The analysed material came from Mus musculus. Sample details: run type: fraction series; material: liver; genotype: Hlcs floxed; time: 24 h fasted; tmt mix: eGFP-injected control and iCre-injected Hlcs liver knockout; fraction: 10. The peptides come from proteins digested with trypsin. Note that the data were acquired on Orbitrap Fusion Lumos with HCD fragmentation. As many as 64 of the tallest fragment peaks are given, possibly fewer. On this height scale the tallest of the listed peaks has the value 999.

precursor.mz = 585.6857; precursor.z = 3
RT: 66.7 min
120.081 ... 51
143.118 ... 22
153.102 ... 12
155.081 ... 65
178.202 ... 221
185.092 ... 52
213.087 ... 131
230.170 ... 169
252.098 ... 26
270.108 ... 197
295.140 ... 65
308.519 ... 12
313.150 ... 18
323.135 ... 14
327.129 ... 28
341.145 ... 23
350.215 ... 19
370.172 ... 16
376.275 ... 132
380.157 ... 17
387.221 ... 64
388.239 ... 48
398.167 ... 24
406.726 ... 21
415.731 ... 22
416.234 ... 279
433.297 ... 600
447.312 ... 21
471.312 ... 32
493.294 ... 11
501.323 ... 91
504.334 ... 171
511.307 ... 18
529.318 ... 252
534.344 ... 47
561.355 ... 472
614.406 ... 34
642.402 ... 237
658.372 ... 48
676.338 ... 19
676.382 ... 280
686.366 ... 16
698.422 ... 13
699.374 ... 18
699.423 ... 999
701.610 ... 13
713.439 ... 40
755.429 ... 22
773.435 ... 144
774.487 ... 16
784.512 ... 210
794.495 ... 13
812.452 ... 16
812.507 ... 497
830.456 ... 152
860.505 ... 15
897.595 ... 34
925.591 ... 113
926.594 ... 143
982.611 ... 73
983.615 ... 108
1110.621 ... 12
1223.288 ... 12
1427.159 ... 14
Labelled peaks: y(1) at 376.275, y(2) at 433.297, y(3) at 504.334, y(4) at 561.355, y(5) at 676.382, y(6) at 773.435, y(6)^2 at 387.221, y(7) at 830.456, y(7)^2 at 415.731, b(2) at 416.234, b(3) at 529.318, b(4) at 642.402, b(5) at 699.423, b(6) at 812.507, b(7) at 925.591, b(8) at 982.611, y(5)-H2O at 658.372, y(6)-H2O at 755.429, y(7)-H2O at 812.452, y(7)-H2O^2 at 406.726, b(3)-H2O at 511.307, b(6)-H2O at 794.495, a(2) at 388.239, a(3) at 501.323, a(4) at 614.406, a(6) at 784.512, a(7) at 897.595, int GP at 155.081, int PD-CO at 185.092, int PD at 213.087, int GPD at 270.108, int GPDG at 327.129, int PDGA at 341.145, int PDGAG at 398.167, intact tag at 230.170
Proposed peptides:
#1 [TMT6plex]-GEILGLLGPDGAGK[TMT6plex] (secure)
PTMs: a TMT 6/10/11-plex tag on the N-terminus and a TMT 6/10/11-plex tag on K14 | Theoretical neutral mass: 1754.0344 Da | Matched intensity: 85% | Cleavages seen: 12 of 13 | Protein: ATP-binding cassette sub-family A member 6 (Abca6, Q8K441) | Protein positions: 1313-1326 | Species: Mus musculus | Order taken from the database: G1-E2